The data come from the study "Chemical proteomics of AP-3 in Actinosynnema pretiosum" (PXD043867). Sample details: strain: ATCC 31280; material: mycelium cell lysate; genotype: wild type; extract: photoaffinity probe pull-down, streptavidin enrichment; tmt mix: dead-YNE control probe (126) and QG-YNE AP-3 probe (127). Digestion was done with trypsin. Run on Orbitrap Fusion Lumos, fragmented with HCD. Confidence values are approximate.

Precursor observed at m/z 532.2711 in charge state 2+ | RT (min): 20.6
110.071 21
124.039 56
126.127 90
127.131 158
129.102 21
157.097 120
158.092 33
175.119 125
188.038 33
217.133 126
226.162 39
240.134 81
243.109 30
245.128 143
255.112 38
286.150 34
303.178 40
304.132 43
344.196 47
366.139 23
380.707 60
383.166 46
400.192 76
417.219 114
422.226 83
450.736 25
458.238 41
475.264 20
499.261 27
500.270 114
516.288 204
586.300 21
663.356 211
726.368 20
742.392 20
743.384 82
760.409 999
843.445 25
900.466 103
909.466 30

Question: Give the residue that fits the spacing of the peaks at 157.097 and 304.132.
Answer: The gap amounts to 147.035; the matching residue is methionine (M) with oxidation at residue mass 147.035.

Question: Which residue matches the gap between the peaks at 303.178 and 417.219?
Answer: It works out to 114.041, which fits asparagine (N) (residue mass 114.043).

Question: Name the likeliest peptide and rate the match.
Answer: VGM(ox)PFVNQR
Certainty: 0.99

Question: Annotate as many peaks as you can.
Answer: 175.119: y1 | 303.178: y2 | 417.219: y3 | 516.288: y4 | 663.356: y5 | 760.409: y6 | 380.707: y6(2+) | 157.097: b2 | 304.132: b3 | 158.092: y1-NH3 | 286.150: y2-NH3 | 400.192: y3-NH3 | 499.261: y4-NH3 | 743.384: y6-NH3 | 843.445: y7-CH4SO | 900.466: y8-CH4SO | 240.134: b3-CH4SO | 129.102: a2 | 500.270: precursor-CH4SO(2+) | 217.133: internal PF-CO | 243.109: internal NQ | 245.128: internal PF | 344.196: internal PFV | 458.238: internal PFVN | 586.300: internal PFVNQ

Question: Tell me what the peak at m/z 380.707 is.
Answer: The ion at m/z 380.707 is y6(2+), corresponding to the last 6 residues (PFVNQR), charge 2+.

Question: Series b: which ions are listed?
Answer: b2 and b3.

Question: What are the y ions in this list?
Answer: y1, y2, y3, y4, y5 and y6.